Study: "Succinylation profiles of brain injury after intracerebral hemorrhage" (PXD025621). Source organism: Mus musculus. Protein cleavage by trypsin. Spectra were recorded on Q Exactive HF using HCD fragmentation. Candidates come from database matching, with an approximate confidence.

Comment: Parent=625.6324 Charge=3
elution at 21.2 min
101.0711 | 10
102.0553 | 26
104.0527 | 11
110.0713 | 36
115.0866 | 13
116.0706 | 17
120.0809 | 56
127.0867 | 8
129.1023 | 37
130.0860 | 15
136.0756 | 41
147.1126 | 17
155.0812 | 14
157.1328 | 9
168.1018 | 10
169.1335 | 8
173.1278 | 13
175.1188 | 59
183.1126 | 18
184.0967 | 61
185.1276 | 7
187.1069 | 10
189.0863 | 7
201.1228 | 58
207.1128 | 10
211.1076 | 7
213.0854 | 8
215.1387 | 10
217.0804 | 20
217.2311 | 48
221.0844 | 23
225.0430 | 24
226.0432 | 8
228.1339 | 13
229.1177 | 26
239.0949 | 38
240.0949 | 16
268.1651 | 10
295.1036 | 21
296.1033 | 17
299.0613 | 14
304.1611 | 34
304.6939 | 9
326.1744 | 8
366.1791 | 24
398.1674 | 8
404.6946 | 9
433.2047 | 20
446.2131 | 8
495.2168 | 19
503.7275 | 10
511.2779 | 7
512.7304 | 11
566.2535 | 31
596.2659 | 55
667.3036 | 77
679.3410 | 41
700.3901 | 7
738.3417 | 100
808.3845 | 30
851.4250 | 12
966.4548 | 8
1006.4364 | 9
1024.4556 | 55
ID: K[+100.0160]HEAIETDIAAYEER
Confidence in the match: 0.99
Modified residues: succinylation on K1
Elemental formula: C80H123N21O31
Monoisotopic mass: 1873.8694 Da
Precursor mass error: +3.2 ppm
Backbone bonds with an ion: 13 of 14
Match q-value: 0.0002
Protein: Spectrin beta chain, non-erythrocytic 1 (Sptbn1, Q62261)
Protein positions: 463-477
Protein's organism: Mus musculus
Neutral mass: 1873.875 Da
Stretches of unproven order: K1-H2
Peak labels: {"175.1188": "y1", "304.1611": "y2", "433.2047": "y3", "596.2659": "y4", "667.3036": "y5", "738.3417": "y6", "851.4250": "y7", "966.4548": "y8", "366.1791": "b2", "495.2168": "b3", "566.2535": "b4", "679.3410": "b5", "808.3845": "b6", "404.6946": "b6(2+)", "1024.4556": "b8", "512.7304": "b8(2+)", "446.2131": "b7-H2O(2+)", "1006.4364": "b8-H2O", "503.7275": "b8-H2O(2+)", "201.1228": "a1", "157.1328": "internal AI-CO", "185.1276": "internal AI", "189.0863": "internal TD-CO", "217.0804": "internal TD", "229.1177": "internal DI", "102.0553": "Imm-E", "110.0713": "Imm-H", "136.0756": "Imm-Y"}